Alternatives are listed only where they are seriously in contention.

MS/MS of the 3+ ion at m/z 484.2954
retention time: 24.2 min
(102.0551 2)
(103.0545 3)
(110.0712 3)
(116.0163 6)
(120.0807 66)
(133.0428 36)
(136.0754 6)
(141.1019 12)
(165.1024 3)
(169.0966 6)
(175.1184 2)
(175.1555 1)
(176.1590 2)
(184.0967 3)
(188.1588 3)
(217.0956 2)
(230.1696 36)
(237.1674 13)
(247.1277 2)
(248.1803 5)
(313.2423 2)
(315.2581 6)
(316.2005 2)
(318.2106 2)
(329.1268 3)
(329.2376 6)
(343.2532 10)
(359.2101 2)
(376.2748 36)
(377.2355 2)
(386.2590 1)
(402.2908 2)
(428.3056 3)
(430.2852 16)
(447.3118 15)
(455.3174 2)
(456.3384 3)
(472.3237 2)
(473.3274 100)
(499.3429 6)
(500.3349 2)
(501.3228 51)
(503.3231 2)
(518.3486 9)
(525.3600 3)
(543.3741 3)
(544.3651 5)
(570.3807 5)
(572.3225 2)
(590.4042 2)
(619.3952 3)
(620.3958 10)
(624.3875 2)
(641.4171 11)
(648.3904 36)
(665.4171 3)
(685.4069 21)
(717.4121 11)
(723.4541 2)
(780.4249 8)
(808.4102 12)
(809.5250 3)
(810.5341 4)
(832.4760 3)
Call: (+229.16)-VVAADFTAAK(+229.16)
Confidence: secure
Elemental formula: C61[13C]8H113N13[15N]2O18
Monoisotopic mass: 1449.8597 Da
Precursor error: +3.2 ppm
Bonds covered: 9 of 9
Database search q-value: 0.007
Neutral mass: 1449.864 Da
Order not shown by the fragments: none
Interpreted peaks: imm(F) 120.0807, whole tag 230.1696, b1+ 329.2376, y1+ 376.2748, b2+ 428.3056, y2-NH3+ 430.2852, y2+ 447.3118, b3+ 499.3429, y3-H2O+ 500.3349, y3-NH3+ 501.3228, y3+ 518.3486, b4+ 570.3807, y4+ 619.3952, b5+ 685.4069, b6+ 832.4760

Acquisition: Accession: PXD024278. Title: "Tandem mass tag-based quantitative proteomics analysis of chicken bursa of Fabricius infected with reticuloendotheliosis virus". The biological source of the sample is Gallus gallus. Sample conditions: strain: specific-pathogen-free chicken; material: bursa of Fabricius; fraction: 5. Enzymatic digestion was performed using trypsin. Fragmentation was carried out by HCD, with Q Exactive Plus as the instrument.